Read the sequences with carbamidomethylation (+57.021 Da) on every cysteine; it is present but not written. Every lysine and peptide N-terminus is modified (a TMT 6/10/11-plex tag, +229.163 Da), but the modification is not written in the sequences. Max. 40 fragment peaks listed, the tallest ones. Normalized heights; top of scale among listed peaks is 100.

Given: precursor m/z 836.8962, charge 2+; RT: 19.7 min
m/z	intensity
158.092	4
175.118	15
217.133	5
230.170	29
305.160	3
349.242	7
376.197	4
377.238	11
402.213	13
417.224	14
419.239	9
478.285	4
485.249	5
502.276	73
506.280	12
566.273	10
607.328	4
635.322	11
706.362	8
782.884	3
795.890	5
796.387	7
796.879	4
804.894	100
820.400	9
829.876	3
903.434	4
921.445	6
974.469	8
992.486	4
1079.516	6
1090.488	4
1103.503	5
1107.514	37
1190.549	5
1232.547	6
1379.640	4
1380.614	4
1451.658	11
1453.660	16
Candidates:
* FEEANTADM(+15.99)PFR: very strong, 99%
Mods: oxidation on M9 | Elemental formula: C70[13C]4H110N17[15N]O24S | Precursor error: +0.8 ppm | Share of listed intensity explained: 82% | Species: Gallus gallus
Assignments: precursor-CH4SO^2 = 804.894, y4-CH4SO = 502.276, b8 = 1107.514, tag ion = 230.170, y1 = 175.118, y3-NH3 = 402.213, b2 = 506.280, b1 = 377.238, b3 = 635.322, y4 = 566.273, y3 = 419.239, b5 = 820.400, b4 = 706.362, b7-H2O = 974.469, a1 = 349.242, a8 = 1079.516, b6 = 921.445, y11-CH4SO = 1232.547, y10-CH4SO = 1103.503, b9-CH4SO = 1190.549, b7 = 992.486, a2 = 478.285, a3 = 607.328, y1-NH3 = 158.092, b8-NH3 = 1090.488, b6-H2O = 903.434, y2-NH3 = 305.160

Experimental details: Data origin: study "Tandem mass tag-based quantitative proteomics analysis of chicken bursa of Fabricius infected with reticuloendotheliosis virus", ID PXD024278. The sample was sourced from Gallus gallus. Conditions of this sample: strain: specific-pathogen-free chicken; material: bursa of Fabricius; fraction: 5. Proteolysis was carried out with trypsin. Precursors were fragmented using HCD; instrument: Q Exactive Plus.